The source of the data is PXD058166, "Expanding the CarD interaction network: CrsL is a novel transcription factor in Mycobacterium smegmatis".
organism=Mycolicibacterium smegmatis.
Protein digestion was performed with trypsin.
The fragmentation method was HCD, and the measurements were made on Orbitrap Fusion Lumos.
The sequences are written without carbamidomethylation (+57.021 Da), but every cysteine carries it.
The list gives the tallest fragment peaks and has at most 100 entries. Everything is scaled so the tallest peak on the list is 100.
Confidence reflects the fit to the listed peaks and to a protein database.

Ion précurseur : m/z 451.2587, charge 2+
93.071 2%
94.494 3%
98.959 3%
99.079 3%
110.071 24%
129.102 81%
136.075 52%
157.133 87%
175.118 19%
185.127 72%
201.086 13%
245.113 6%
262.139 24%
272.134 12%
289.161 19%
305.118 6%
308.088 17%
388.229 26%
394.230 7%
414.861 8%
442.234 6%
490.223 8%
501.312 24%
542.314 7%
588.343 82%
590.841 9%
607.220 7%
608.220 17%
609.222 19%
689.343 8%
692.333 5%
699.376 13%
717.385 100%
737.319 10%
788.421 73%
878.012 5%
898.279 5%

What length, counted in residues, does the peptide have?
The peptide is 8 residues long.

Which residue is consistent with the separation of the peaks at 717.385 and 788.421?
Measured gap 71.036 versus residue mass 71.037: a match to alanine (A).

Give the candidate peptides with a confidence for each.
IAESLVNR
ID confidence: almost certain

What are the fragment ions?
157.133: a2, 175.118: y1, 185.127: b2, 201.086: internal AE, 272.134: y2-NH3, 289.161: y2, 388.229: y3, 501.312: y4, 588.343: y5, 699.376: y6-H2O, 717.385: y6, 788.421: y7

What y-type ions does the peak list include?
y1, y2, y3, y4, y5, y6 and y7.

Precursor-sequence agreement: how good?
m/z (calc) = 451.2587; error = 0.0 ppm.

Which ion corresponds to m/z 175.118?
The m/z 175.118 peak is y1, meaning the last residue (R), charge 1+.